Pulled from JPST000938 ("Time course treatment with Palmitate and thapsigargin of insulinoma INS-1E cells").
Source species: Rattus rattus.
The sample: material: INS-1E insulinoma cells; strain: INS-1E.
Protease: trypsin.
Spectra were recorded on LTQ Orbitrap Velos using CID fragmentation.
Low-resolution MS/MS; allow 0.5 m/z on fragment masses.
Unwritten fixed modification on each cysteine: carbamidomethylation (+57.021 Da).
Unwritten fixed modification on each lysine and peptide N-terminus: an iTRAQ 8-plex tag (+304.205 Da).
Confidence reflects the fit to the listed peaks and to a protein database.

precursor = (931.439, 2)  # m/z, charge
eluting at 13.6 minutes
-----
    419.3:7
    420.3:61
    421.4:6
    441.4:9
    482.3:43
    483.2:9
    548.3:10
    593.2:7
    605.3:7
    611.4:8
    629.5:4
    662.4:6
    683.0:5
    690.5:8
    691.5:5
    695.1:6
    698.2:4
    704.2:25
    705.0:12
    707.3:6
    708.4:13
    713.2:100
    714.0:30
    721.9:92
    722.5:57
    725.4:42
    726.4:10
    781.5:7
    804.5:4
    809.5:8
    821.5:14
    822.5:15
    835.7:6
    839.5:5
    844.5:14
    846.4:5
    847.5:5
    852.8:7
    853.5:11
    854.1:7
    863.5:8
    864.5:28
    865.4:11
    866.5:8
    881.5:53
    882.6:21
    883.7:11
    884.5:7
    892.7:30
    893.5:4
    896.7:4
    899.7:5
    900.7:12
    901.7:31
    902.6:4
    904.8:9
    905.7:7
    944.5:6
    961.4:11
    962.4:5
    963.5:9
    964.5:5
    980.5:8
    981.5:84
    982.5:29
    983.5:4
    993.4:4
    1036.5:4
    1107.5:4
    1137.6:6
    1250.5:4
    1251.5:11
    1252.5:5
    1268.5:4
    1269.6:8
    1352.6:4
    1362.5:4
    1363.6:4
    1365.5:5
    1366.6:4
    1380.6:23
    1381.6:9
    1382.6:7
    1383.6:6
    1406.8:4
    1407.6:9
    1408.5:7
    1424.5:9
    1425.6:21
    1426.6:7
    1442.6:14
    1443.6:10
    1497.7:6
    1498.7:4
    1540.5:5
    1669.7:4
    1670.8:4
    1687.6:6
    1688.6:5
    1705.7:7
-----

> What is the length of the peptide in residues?
The peptide has 14 residues.

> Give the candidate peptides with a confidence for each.
DQGGFGDRNEYGSR
Confidence: 99%

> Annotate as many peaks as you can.
y13++ 721.9
b7 981.5
b1 420.3
y7 881.5
y4 482.3
y6 725.4
b7 isotope 982.5
y7-NH3 864.5
b10 1380.6
y7 isotope 882.6
y13-NH3 1425.6
y13 1442.6
b13++ 844.5
y6-NH3 708.4
y7-NH3 isotope 865.4
b9 1251.5
y13 isotope 1443.6
b2 548.3
y6 isotope 726.4
y4 isotope 483.2
b10 isotope 1381.6
y7++ 441.4
b7-H2O 963.5
b6 866.5
b5 809.5
y7-H2O 863.5
y5 611.4
y13-NH3 isotope 1426.6
y5-H2O 593.2
a5 781.5
b3 605.3
b4 662.4
b1 isotope 421.4
y6-H2O 707.3
b8 1137.6
b9 isotope 1252.5
b13-H2O 1669.7
b10-NH3 1363.6
y11++ 629.5
y9-NH3 1036.5

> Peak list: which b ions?
b1, b2, b3, b4, b5, b6, b7, b8, b9, b10 and b13.